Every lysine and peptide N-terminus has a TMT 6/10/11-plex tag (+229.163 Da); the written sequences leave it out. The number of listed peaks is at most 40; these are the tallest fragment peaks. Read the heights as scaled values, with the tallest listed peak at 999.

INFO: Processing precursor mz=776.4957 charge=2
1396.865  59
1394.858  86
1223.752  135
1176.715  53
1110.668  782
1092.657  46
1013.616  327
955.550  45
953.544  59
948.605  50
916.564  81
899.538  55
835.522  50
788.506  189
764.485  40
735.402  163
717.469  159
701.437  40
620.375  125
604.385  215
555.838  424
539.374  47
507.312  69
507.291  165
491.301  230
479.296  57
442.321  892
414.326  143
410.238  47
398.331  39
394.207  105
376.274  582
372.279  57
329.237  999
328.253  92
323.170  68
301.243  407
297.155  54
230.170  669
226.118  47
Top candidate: VLPPQALIDK - 99%
PTMs: only the fixed ones | Error: -2.1 ppm | Share of listed intensity explained: 91% | Cleavages seen: 9 of 9 | Species: Drosophila melanogaster | Neutral mass: 1550.977 Da
Assignments:
226.118: int(PQ)
230.170: cleaved tag
297.155: int(PQA)
301.243: a1
323.170: int(PPQ)
329.237: b1
376.274: y1
394.207: int(PPQA)
410.238: int(PQAL)
414.326: a2
442.321: b2
491.301: y2
507.291: int(PPQAL)
507.312: y7^2+
539.374: b3
555.838: y8^2+
604.385: y3
620.375: int(PPQALI)
717.469: y4
764.485: b5
788.506: y5
835.522: b6
899.538: y6-NH3
916.564: y6
948.605: b7
1013.616: y7
1092.657: y8-H2O
1110.668: y8
1176.715: b9
1223.752: y9

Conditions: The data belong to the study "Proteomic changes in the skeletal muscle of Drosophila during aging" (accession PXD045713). This one is from Drosophila melanogaster. The sample: run type: fraction series; strain: w1118; material: thorax (skeletal muscle), male; mixed conditions: age 1 week and 8 weeks; fraction: 5. The digest was prepared with trypsin. Instrument and fragmentation method: Orbitrap Fusion, HCD.